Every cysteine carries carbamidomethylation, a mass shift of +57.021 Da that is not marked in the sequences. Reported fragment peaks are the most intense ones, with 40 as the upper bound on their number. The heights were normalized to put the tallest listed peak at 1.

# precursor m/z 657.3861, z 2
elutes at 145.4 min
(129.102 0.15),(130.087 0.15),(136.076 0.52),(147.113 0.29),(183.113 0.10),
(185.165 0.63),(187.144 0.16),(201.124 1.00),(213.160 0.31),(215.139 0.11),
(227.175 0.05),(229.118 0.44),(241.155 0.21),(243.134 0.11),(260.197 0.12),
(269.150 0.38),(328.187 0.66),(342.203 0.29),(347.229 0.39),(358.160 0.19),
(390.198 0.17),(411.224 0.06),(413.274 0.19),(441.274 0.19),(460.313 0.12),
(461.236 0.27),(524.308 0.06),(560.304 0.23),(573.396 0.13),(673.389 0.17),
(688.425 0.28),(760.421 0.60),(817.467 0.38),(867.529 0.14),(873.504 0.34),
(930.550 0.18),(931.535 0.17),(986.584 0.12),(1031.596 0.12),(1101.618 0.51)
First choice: VLDLLSLVANEK
Match confidence: confident
Mods: none
Formula: C59H104N14O19
Mass error: -2.0 ppm
Bond coverage: 9 of 11
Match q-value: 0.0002
Measured neutral mass: 1312.758 Da
Order not shown by the fragments: V1-L2, N10-E11
Labelled peaks:
129.10: y1-18
130.09: y1-17
147.11: y1
183.11: LS-18 internal
185.17: a2
201.12: LS internal
213.16: b2
227.18: LL internal
229.12: LD internal
328.19: b3
342.20: LDL internal
390.20: y3
413.27: a4
441.27: b4
461.24: y4
560.30: y5
673.39: y6
760.42: y7
873.50: y8
986.58: y9
1101.62: y10

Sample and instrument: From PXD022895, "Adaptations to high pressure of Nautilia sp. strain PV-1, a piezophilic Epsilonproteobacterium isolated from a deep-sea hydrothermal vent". The sample material stems from Nautilia sp. PV-1. The sample: strain: PV-1; material: cells; genome: NZ_CP026530. Proteins were subjected to digestion with trypsin. These spectra were measured on Q Exactive HF.